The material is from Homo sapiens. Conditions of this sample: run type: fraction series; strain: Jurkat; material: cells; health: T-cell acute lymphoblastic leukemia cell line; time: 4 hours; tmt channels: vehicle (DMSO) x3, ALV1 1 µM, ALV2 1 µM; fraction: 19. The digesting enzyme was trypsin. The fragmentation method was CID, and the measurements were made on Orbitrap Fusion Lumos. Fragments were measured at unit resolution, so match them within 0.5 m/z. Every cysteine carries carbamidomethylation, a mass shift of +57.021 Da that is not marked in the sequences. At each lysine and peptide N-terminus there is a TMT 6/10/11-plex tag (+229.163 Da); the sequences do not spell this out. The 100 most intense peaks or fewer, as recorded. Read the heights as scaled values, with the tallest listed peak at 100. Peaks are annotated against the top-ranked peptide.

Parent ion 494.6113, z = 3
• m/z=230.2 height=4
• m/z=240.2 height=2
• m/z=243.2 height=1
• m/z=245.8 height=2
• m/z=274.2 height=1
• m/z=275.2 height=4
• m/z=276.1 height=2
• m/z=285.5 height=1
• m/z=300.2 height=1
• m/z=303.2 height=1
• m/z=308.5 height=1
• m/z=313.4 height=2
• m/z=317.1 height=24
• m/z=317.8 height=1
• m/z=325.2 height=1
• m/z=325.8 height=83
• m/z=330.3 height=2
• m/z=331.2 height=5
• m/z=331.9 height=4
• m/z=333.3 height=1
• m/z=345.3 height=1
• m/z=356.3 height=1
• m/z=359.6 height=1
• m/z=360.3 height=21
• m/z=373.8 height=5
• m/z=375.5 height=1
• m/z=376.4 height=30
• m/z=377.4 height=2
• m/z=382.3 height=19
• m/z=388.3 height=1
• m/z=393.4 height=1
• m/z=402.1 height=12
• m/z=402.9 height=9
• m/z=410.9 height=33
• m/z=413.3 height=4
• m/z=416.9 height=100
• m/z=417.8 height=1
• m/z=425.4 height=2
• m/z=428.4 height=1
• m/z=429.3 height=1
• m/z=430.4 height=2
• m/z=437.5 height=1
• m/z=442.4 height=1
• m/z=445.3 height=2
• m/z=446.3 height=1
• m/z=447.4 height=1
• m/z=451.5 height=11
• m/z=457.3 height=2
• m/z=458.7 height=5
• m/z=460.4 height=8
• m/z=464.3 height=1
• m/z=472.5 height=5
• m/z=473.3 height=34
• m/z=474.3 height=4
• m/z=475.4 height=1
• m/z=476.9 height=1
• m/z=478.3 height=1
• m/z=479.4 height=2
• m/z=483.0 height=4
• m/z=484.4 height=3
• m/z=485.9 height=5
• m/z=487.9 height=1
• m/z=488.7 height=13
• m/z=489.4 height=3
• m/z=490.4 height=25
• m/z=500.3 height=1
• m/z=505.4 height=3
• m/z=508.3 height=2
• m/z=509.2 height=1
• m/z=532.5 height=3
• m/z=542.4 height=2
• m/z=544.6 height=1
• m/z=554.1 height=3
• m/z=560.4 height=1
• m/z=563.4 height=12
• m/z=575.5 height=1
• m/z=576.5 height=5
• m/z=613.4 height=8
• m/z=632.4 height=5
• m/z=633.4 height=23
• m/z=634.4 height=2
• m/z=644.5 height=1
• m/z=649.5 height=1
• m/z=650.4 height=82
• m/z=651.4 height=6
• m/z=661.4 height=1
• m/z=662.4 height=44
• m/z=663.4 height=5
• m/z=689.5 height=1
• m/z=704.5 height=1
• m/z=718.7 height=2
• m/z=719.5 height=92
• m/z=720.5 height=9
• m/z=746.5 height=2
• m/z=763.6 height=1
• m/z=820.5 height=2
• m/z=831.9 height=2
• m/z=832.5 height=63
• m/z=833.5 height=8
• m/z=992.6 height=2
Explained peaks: 245.8 = y2(2+), 325.8 = y3(2+), 331.9 = b4(2+), 360.3 = b5(2+), 376.4 = y1, 377.4 = y1+i, 382.3 = y4(2+), 410.9 = y5(2+), 416.9 = b6(2+), 460.4 = y6(2+), 472.5 = y2-H2O, 473.3 = y2-NH3, 488.7 = p-H2O(3+), 490.4 = y2, 554.1 = b8(2+), 563.4 = b3, 632.4 = y3-H2O, 633.4 = y3-NH3, 634.4 = y3-NH3+i, 650.4 = y3, 651.4 = y3+i, 662.4 = b4, 663.4 = b4+i, 719.5 = b5, 720.5 = b5+i, 832.5 = b6, 833.5 = b6+i
Candidates, best first:
- DFAVGICNK | 0.99
Molecular formula: C60[13C]8H110N14[15N]2O18S; Calculated monoisotopic mass: 1480.8114 Da; Share of listed intensity explained: 79%; Bond coverage: 6 of 8; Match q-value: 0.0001; Protein match: Integrator complex subunit 7 (INTS7, Q9NVH2); Protein positions: 171-179